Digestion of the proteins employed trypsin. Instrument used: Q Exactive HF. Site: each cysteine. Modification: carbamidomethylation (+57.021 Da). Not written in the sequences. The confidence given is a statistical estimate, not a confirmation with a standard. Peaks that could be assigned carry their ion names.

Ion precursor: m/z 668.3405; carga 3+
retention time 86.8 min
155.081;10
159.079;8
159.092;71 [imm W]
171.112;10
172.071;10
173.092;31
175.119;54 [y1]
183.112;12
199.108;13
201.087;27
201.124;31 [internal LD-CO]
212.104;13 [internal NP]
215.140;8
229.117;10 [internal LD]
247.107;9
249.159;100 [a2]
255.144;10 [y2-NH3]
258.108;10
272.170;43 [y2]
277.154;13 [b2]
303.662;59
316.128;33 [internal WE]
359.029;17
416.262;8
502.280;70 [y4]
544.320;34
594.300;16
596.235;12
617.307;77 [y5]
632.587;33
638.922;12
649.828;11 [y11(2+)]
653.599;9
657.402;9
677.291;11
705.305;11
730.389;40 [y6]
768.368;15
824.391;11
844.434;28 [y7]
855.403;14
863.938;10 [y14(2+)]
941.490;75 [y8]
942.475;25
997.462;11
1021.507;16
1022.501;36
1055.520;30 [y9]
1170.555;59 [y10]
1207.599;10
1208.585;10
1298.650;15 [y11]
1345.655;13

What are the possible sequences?
LYWELKDNPNLDMVPR, probability 99%